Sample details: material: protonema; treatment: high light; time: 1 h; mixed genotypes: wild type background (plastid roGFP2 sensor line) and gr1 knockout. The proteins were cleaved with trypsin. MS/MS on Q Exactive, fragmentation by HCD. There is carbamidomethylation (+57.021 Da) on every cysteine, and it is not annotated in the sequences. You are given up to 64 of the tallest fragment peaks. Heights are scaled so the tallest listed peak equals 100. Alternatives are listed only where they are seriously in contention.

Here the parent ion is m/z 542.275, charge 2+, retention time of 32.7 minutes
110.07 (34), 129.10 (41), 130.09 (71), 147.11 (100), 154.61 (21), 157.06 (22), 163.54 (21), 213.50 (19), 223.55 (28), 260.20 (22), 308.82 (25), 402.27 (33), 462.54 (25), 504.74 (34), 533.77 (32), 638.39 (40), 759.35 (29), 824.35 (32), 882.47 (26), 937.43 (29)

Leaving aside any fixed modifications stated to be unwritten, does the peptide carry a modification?
No, none.

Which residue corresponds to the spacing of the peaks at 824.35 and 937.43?
Peak-to-peak difference 113.08; matches leucine or isoleucine (L/I), residue mass 113.08.

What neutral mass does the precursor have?
With 1.00728 as the proton mass, (m/z − 1.00728) × 2 = 1082.535 Da.

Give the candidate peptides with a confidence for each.
SNDEHVAAIK
Reliability: 99%
Next best: none in contention

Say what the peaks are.
147.11 [y1], 260.20 [y2], 402.27 [y4], 638.39 [y6], 882.47 [y8], 824.35 [b8], 937.43 [b9], 129.10 [y1-H2O], 130.09 [y1-NH3], 533.77 [prec-NH3++], 110.07 [H immonium]